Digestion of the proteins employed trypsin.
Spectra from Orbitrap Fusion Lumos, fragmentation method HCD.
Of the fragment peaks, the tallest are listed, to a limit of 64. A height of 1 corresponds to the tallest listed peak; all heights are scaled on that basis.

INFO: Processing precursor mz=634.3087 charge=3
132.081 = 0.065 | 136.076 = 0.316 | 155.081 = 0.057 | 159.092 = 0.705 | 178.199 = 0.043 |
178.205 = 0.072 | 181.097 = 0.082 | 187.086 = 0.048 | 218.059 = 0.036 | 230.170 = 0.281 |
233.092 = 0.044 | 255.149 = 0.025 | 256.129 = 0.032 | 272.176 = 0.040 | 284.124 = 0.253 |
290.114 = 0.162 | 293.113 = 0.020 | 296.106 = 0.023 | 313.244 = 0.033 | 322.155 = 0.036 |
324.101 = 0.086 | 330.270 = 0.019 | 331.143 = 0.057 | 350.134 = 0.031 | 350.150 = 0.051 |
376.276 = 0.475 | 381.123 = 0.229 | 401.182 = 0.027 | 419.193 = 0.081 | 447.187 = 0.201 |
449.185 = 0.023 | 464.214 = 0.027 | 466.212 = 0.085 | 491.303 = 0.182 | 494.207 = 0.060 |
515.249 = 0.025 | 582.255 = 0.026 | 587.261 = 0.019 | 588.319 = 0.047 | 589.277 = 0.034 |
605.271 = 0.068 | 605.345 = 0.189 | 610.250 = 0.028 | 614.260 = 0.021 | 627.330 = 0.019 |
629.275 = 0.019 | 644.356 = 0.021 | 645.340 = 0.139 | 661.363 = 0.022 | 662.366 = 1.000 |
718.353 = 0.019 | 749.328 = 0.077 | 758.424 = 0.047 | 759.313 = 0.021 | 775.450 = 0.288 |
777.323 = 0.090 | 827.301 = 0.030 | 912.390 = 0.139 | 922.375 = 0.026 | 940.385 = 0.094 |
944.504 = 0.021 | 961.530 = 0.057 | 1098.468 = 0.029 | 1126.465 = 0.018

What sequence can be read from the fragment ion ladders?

The 3+ precursor at m/z 634.3087 corresponds to a neutral mass of 1899.904 Da.

y ladder from the C-terminus, baseline water + proton = 19.018:
y1 376.276: +357.258 = K(+229.16)
y2 491.303: +115.027 = D
y3 605.345: +114.042 = N
y4 662.366: +57.021 = G
y5 775.450: +113.084 = L/I
y6 961.530: +186.080 = W
Last y ion to whole peptide (MH+): 939.38 = an unread stretch

The b series is read from the N-terminus and starts from a proton (1.007):
b2 324.101: +323.094 = a gap (could be C(+57.02) + Y, in either order)
b3 381.123: +57.022 = G
b4 494.207: +113.084 = L/I
b ion 777.323: +283.116 = a gap (could be P + W, in either order)
b ion 940.385: +163.062 = Y
b ion 1126.465: +186.080 = W

From these steps alone: [gap 323.094]GL[gap 283.116]YWLGNDK[TMT6plex]. Any L could be I.

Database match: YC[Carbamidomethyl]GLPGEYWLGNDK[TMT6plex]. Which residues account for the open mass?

YC[Carbamidomethyl] weighs 323.094, for the gap of 323.094.
PGE weighs 283.117, for the gap of 283.116.
The peptide's calculated mass is 1899.903 Da.

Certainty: very strong
Assigned peaks: y4 = 662.366, imm. W = 159.092, y1 = 376.276, imm. Y = 136.076, y5 = 775.450, tag ion = 230.170, int(PGE) = 284.124, b3 = 381.123, int(PGEY) = 447.187, y3 = 605.345, y2 = 491.303, a8 = 912.390, y4-NH3 = 645.340, b8 = 940.385, b7 = 777.323, b2 = 324.101, a4 = 466.212, a7 = 749.328, b4 = 494.207, int(C[Carbamidomethyl]GL) = 331.143, int(PG) = 155.081, y6 = 961.530, int(YW) = 350.150, y3-NH3 = 588.319, y5-NH3 = 758.424, int(C[Carbamidomethyl]G) = 218.059, int(YW-CO) = 322.155, int(GEY) = 350.134, a9 = 1098.468, b8-H2O = 922.375, a2 = 296.106, y4-H2O = 644.356, y6-NH3 = 944.504, b7-H2O = 759.313, int(EY) = 293.113, b9 = 1126.465